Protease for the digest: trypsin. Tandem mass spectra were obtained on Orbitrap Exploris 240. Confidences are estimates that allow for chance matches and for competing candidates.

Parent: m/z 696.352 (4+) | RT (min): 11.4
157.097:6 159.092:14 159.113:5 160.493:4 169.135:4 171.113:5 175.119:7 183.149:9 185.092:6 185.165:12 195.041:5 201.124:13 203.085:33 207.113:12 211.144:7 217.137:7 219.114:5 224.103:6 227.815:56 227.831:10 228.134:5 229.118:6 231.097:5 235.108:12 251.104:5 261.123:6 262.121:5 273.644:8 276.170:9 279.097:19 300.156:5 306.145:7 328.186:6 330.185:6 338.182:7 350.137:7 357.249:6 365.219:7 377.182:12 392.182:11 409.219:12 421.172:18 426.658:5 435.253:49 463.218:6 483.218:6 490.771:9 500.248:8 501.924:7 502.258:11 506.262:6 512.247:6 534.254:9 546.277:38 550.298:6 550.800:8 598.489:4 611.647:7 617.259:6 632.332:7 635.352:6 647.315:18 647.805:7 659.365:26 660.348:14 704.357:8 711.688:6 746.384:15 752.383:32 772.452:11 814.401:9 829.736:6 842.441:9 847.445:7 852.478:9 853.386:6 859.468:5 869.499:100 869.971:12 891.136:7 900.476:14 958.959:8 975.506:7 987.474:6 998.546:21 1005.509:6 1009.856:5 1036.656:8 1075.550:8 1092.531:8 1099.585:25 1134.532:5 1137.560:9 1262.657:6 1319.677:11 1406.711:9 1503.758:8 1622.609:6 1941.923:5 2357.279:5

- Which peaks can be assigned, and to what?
  175.119 = y1 +R; 338.182 = y2 +Y; 409.219 = y3 +A; 546.277 = y4 +H; 273.644 = y4++; 659.365 = y5 +L; 330.185 = y5++; 772.452 = y6 +L; 869.499 = y7 +P; 435.253 = y7++; 998.546 = y8 +E; 1099.585 = y9 +T; 550.298 = y9++; 1262.657 = y10 +Y; 1319.677 = y11 +G; 660.348 = y11++; 1406.711 = y12 +S; 1503.758 = y13 +P; 752.383 = y13++; 501.924 = y13+++; 306.145 = b3 +AAY; 421.172 = b4 +D; 534.254 = b5 +L; 852.478 = y7-NH3; 490.771 = y8-H2O++; 1005.509 = b10-NH3; 506.262 = a5; 157.097 = internal PS-CO; 183.149 = internal PL-CO; 185.092 = internal PS; 201.124 = internal DL-CO; 207.113 = internal AY-CO; 211.144 = internal PL; 229.118 = internal DL; 231.097 = internal TE; 235.108 = internal AY; 251.104 = internal YD-CO; 276.170 = internal FK; 279.097 = internal YD; 328.186 = internal DLV; 350.137 = internal AYD; 392.182 = internal YDL; 463.218 = internal AYDL; 502.258 = y13+++ M+1; 550.800 = y9++ M+1

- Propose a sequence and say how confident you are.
  AAYDLVFKGGEQPSGYTEPLLHAYR
How sure: 99%